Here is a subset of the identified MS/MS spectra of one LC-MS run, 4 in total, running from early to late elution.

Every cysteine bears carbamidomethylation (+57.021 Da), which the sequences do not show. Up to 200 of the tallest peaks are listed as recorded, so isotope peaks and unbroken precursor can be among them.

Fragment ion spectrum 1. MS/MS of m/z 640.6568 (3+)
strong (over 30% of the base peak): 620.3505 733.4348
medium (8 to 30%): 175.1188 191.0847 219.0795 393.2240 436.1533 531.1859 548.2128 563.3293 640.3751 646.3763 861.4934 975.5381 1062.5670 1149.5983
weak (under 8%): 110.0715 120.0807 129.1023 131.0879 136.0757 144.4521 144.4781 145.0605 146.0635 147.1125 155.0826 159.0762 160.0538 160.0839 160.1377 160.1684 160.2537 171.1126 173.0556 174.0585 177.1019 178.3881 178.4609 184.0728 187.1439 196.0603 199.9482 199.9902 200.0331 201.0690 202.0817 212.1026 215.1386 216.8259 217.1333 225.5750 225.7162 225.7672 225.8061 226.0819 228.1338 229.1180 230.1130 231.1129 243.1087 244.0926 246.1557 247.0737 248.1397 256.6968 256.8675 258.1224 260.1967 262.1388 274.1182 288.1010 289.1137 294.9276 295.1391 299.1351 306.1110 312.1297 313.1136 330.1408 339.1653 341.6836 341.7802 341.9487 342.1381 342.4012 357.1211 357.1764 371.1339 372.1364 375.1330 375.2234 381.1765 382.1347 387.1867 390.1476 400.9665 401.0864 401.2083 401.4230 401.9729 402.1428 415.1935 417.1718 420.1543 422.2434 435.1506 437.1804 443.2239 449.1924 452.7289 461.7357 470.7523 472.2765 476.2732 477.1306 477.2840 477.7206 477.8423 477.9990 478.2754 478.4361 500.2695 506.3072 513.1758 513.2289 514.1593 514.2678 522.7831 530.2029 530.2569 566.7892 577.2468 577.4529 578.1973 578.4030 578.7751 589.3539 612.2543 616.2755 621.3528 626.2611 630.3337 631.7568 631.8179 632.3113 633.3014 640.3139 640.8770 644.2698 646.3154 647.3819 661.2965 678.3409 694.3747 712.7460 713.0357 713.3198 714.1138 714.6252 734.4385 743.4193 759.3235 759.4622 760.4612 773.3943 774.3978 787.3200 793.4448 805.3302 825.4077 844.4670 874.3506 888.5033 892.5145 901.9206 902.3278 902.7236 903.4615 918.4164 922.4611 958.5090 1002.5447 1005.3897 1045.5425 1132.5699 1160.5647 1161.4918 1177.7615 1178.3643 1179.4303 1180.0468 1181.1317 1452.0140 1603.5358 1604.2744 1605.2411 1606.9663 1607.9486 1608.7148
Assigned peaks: y1 147.1125, y2 260.1967, y3 375.2234, y4 476.2732, y5 589.3539, y6 646.3763, y7 759.4622, y8 888.5033, y9 1002.5447, b2 173.0556, b3 415.1935, b7 805.3302, b8 918.4164, b10 1161.4918, y1-H2O 129.1023, b7-H2O 787.3200, a2 145.0605, y6 iso1 647.3819, y7 iso1 760.4612
Sequence: DGK[+114.0429]STSDLNELGLTDIK (prob. 0.90)
Protein match: Uncharacterized protein (A0A0F7SVK4); Order taken from the database: D1-G2, S4-D7
Probably mixed in: TGASAVVAYVVDK, 2+, precursor 640.35. Ions: b2 159.0762, b3 230.1130, y2 262.1388, y6 694.3747, y7 793.4448, y8 892.5145

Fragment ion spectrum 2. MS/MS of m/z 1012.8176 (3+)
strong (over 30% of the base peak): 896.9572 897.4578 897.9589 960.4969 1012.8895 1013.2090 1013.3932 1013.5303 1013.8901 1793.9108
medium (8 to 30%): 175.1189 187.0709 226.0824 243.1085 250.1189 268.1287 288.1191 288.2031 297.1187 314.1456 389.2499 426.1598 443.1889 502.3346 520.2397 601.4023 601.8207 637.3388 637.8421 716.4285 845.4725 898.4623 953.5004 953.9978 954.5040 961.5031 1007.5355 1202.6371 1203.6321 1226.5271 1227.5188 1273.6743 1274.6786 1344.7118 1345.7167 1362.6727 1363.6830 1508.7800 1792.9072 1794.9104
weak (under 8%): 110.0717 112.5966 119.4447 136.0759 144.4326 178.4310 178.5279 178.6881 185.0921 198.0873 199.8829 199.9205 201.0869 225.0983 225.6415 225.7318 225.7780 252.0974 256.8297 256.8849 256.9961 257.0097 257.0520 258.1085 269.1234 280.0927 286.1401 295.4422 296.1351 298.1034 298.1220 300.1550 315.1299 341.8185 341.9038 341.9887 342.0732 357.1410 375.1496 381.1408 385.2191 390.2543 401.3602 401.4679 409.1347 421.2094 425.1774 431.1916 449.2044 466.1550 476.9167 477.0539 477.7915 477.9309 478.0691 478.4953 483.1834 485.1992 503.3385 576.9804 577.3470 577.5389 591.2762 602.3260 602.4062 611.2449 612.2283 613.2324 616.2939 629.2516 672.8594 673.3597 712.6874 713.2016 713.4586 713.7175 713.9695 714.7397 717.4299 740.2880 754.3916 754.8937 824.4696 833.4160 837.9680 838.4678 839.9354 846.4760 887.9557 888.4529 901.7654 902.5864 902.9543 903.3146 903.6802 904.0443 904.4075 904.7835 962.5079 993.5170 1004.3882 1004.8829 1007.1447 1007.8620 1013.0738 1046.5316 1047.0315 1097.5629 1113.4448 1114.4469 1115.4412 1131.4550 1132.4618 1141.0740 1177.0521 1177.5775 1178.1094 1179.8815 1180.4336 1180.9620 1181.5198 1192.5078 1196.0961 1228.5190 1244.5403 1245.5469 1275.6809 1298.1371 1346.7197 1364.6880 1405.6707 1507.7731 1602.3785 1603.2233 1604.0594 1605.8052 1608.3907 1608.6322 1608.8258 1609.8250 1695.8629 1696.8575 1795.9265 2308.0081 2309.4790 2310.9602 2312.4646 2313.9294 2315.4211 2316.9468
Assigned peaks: y1 175.1189, y2 288.2031, y3 389.2499, y4 502.3346, y5 601.4023, y6 716.4285, y7 845.4725, y8 960.4969, y9 1202.6371, y9++ 601.8207, y10 1273.6743, y10++ 637.3388, y11 1344.7118, y11++ 672.8594, y12 1507.7731, y12++ 754.3916, y13 1608.8258, y14 1695.8629, y15 1792.9072, y15++ 896.9572, y16++ 953.5004, y18++ 1046.5316, b2 243.1085, b3 314.1456, b4 443.1889, b6 629.2516, b11 1131.4550, b12 1244.5403, y15-H2O++ 887.9557, y21-NH3++ 1196.0961, b2-H2O 225.0983, b2-NH3 226.0824, b3-H2O 296.1351, b3-NH3 297.1187, b4-H2O 425.1774, b4-NH3 426.1598, b5-NH3 483.1834, b6-H2O 611.2449, b6-NH3 612.2283, b7-NH3 740.2880, b11-H2O 1113.4448, b12-H2O 1226.5271, precursor-NH3+++ 1007.1447, internal PS 185.0921, internal EG 187.0709, internal AE 201.0869, internal EQ 258.1085, internal PST-H2O 268.1287, internal PST 286.1401, internal TGE 288.1191, internal GEI 300.1550, internal NAE 315.1299, internal STGE 375.1496, internal AAK[+114.0429] 385.2191, internal PSTY 449.2044, internal PSTYA 520.2397, internal PSTYAA 591.2762, immonium Y 136.0759, b3-NH3 iso1 298.1220, y3 iso1 390.2543, y4 iso1 503.3385, y9++ iso1 602.3260, y5 iso1 602.4062, b6-NH3 iso1 613.2324, y10++ iso1 637.8421, y11++ iso1 673.3597, y6 iso1 717.4299, y12++ iso1 754.8937, y7 iso1 846.4760, y15-H2O++ iso1 888.4529, y15++ iso1 897.4578, y15++ iso2 897.9589, y15++ iso3 898.4623, y16++ iso1 953.9978, y16++ iso2 954.5040, y8 iso1 961.5031, y8 iso2 962.5079, y18++ iso1 1047.0315, b11-H2O iso1 1114.4469, b11-H2O iso2 1115.4412, b11 iso1 1132.4618, y9 iso1 1203.6321, b12 iso1 1245.5469, y10 iso1 1274.6786, y10 iso2 1275.6809, y11 iso1 1345.7167, y11 iso2 1346.7197, y12 iso1 1508.7800, y13 iso1 1609.8250, y14 iso1 1696.8575, y15 iso1 1793.9108, y15 iso2 1794.9104, y15 iso3 1795.9265
Sequence: QNAEGEQSTGEIPSTYAAK[+114.0429]DEDVITLR (prob. 0.99)
Protein match: Mitochondrial substrate/solute carrier (A0A0F7SQU8); Order taken from the database: Q1-N2, G5-E6, Q7-T9, G10-E11

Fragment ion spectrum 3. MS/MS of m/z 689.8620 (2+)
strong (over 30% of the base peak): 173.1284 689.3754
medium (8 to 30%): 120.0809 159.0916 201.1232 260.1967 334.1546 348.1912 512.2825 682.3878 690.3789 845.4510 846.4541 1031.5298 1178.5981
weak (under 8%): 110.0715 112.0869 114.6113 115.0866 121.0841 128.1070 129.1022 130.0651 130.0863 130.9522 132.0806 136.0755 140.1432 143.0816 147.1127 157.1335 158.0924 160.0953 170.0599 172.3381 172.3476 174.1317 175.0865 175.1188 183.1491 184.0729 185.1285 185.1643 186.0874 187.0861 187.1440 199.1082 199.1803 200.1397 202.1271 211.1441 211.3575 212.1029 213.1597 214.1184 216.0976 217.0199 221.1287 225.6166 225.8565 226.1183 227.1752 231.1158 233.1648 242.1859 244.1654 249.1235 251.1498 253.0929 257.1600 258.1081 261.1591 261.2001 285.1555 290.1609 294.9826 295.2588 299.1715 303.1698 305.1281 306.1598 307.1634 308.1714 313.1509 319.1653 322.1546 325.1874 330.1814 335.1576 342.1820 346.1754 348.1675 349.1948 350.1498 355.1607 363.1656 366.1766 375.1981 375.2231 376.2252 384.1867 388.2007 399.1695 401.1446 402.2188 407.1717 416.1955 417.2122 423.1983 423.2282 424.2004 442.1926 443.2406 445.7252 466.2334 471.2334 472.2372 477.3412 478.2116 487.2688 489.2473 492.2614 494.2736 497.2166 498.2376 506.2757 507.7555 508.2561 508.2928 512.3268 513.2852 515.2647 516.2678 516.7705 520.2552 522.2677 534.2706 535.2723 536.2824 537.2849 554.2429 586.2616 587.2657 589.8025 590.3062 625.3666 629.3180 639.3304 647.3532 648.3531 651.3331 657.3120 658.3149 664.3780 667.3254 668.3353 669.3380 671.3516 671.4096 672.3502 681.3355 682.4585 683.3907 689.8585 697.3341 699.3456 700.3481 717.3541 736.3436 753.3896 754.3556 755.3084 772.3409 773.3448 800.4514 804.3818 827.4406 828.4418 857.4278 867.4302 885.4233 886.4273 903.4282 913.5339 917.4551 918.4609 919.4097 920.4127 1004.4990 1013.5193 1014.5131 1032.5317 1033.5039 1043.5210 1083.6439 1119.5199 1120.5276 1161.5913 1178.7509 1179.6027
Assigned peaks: y1 147.1127, y2 260.1967, y3 375.2231, y4 512.2825, y5 625.3666, y6 682.3878, y7 845.4510, y7++ 423.2282, y8 1031.5298, y8++ 516.2678, y9 1178.5981, y9++ 589.8025, b2 201.1232, b3 348.1912, b4 534.2706, b5 697.3341, b6 754.3556, b8 1004.4990, b9 1119.5199, y1-H2O 129.1022, y1-NH3 130.0863, y2-H2O 242.1859, y4-H2O 494.2736, y6-H2O 664.3780, y7-H2O 827.4406, y8-H2O 1013.5193, y8-NH3++ 507.7555, b3-H2O 330.1814, b6-H2O 736.3436, a2 173.1284, a4 506.2757, a5 669.3380, precursor++ 689.8585, internal LF-CO 233.1648, internal IH 251.1498, internal HD 253.0929, internal LF 261.1591, internal FW-CO 306.1598, internal GIH 308.1714, internal WY-CO 322.1546, internal FW 334.1546, internal WY 350.1498, internal IHD 366.1766, internal WYG 407.1717, internal GIHD 423.1983, internal YGIH 471.2334, internal FWY 497.2166, internal WYGI 520.2552, internal FWYG 554.2429, immonium H 110.0715, immonium F 120.0809, immonium Y 136.0755, immonium W 159.0916, immonium F iso1 121.0841, immonium W iso1 160.0953, a2 iso1 174.1317, b2 iso1 202.1271, y2 iso1 261.2001, internal FW-CO iso1 307.1634, internal FW iso1 335.1576, b3 iso1 349.1948, y3 iso1 376.2252, internal GIHD iso1 424.2004, internal YGIH iso1 472.2372, y8-NH3++ iso1 508.2561, y4 iso1 513.2852, y8++ iso1 516.7705, b4 iso1 535.2723, y9++ iso1 590.3062, y6 iso1 683.3907, y7-H2O iso1 828.4418, y7 iso1 846.4541, y8 iso1 1032.5317, b9 iso1 1120.5276, y9 iso1 1179.6027
Sequence: SLFWYGIHDIK (prob. 0.99)
Protein match: Acetylglutamate kinase arg6 (A0A0F7SRB3); Order taken from the database: S1-L2

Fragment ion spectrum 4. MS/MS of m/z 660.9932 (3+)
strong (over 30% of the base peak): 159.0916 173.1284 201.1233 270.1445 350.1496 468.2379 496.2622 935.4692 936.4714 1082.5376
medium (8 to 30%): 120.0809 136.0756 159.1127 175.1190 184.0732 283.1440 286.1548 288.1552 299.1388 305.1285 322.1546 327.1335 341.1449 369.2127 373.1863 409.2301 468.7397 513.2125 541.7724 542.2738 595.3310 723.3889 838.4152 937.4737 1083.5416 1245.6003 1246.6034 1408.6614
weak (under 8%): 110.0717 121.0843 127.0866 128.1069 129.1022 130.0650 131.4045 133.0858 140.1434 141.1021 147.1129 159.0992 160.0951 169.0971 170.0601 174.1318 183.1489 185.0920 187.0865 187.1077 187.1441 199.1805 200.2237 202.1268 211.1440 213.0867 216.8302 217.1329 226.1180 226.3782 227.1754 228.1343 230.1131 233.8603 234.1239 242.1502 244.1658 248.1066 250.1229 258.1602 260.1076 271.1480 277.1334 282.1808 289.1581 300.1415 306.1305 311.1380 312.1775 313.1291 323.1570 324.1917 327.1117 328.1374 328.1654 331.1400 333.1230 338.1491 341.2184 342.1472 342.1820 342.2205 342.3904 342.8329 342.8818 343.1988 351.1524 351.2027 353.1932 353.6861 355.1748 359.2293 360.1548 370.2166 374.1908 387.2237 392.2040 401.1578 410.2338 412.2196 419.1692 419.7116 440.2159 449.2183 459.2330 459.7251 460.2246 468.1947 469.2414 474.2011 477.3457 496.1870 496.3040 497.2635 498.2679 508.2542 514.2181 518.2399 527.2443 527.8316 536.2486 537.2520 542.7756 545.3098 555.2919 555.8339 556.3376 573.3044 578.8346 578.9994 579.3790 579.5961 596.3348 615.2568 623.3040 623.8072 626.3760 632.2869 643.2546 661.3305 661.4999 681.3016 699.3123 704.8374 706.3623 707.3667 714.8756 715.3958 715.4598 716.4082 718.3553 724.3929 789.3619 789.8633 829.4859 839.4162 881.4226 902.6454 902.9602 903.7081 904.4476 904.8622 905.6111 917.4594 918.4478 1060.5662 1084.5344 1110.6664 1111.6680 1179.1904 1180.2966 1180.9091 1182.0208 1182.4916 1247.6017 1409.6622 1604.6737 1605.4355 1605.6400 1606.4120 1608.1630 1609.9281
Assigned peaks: y1 175.1190, y2 312.1775, y3 409.2301, y4 496.2622, y5 595.3310, y6 723.3889, y7 838.4152, y7++ 419.7116, y8 935.4692, y8++ 468.2379, y9 1082.5376, y9++ 541.7724, y10 1245.6003, y10++ 623.3040, y11 1408.6614, y11++ 704.8374, b2 201.1233, b3 288.1552, b4 387.2237, b5 573.3044, y3-NH3 392.2040, y6-NH3 706.3623, y6-H2O++ 353.1932, y6-NH3++ 353.6861, y8-H2O 917.4594, y8-NH3 918.4478, y8-H2O++ 459.2330, y8-NH3++ 459.7251, y12-NH3++ 789.3619, b3-H2O 270.1445, b4-H2O 369.2127, b5-H2O 555.2919, b6-H2O 718.3553, b7-H2O 881.4226, a2 173.1284, a4 359.2293, a5 545.3098, internal SV-CO 159.1127, internal SV-H2O 169.0971, internal SP 185.0920, internal SV 187.1077, internal PD 213.0867, internal QV 228.1343, internal VW-CO 258.1602, internal YF-CO 283.1440, internal VW 286.1548, internal YY-CO 299.1388, internal YF 311.1380, internal WY-CO 322.1546, internal YY 327.1335, internal PDQ 341.1449, internal WY 350.1496, internal SVW-H2O 355.1748, internal FPD 360.1548, internal SVW 373.1863, internal QVSP 412.2196, internal PDQV 440.2159, internal VWY 449.2183, internal YYF 474.2011, internal WYY 513.2125, internal PDQVS 527.2443, internal SVWY 536.2486, immonium H 110.0717, immonium F 120.0809, immonium Y 136.0756, immonium W 159.0916, immonium F iso1 121.0843, immonium W iso1 160.0951, a2 iso1 174.1318, b2 iso1 202.1268, b3-H2O iso1 271.1480, b3 iso1 289.1581, internal YY-CO iso1 300.1415, internal WY-CO iso1 323.1570, internal YY iso1 328.1374, internal PDQ iso1 342.1472, internal WY iso1 351.1524, b4-H2O iso1 370.2166, internal SVW iso1 374.1908, y3 iso1 410.2338, y8-NH3++ iso1 460.2246, y8++ iso1 468.7397, y8++ iso2 469.2414, y4 iso1 497.2635, y4 iso2 498.2679, internal WYY iso1 514.2181, internal SVWY iso1 537.2520, y9++ iso1 542.2738, y9++ iso2 542.7756, y5 iso1 596.3348, y10++ iso1 623.8072, y6-NH3 iso1 707.3667, y6 iso1 724.3929, y12-NH3++ iso1 789.8633, y7 iso1 839.4162, y8 iso1 936.4714, y8 iso2 937.4737, y9 iso1 1083.5416, y10 iso1 1246.6034, y10 iso2 1247.6017, y11 iso1 1409.6622
Sequence: SLSVWYYFPDQVSPHR (prob. 0.99)
Protein match: 5'-3' exoribonuclease (A0A0F7SIS8); Order taken from the database: S1-L2

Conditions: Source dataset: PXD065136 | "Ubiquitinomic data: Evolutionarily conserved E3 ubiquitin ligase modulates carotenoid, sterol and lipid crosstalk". Origin (species): Phaffia rhodozyma. Conditions of this sample: strain: CBS 6938; material: cells; time: 12 h culture; extract: K-ε-GG ubiquitin remnant peptide enrichment. The proteins underwent trypsin digestion. MS/MS on Q Exactive HF-X, fragmentation by HCD.